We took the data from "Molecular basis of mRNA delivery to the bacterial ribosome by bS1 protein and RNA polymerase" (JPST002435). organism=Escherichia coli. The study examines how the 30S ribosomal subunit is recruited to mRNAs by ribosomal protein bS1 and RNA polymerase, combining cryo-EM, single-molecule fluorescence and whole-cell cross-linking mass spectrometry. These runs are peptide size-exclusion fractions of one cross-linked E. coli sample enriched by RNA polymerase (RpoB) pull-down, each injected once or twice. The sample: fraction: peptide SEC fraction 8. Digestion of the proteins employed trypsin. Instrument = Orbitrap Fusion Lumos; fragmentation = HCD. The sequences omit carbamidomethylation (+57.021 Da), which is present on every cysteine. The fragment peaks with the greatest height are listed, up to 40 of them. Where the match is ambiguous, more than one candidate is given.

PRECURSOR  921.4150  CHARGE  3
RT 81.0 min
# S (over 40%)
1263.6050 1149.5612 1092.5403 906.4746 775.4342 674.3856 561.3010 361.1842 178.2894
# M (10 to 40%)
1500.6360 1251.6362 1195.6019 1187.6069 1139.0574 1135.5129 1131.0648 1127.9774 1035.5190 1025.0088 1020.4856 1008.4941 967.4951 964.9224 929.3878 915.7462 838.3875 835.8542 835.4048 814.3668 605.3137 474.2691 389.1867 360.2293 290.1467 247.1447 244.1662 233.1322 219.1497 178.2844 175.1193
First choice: FVLMNTEGQDCGFNGGEMTLSLADR
Estimated confidence: 0.99
Mods: only the fixed ones
Molecular formula: C115H180N32O41S3
Share of listed intensity explained: 71%
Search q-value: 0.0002
Source protein: Valine--tRNA ligase (valS, Q8XCB3)
Position in protein: 651-675
Species: Escherichia coli
Assigned peaks:
175.1193 → y_1
219.1497 → a_2
247.1447 → b_2
290.1467 → y_2
360.2293 → b_3
361.1842 → y_3
474.2691 → y_4
561.3010 → y_5
605.3137 → b_5
674.3856 → y_6
775.4342 → y_7
814.3668 → y_15^2
835.4048 → b_7
906.4746 → y_8
915.7462 → parent-NH3^3
1020.4856 → b_9
1035.5190 → y_9
1092.5403 → y_10
1127.9774 → y_21-NH3^2
1135.5129 → b_10
1149.5612 → y_11
1263.6050 → y_12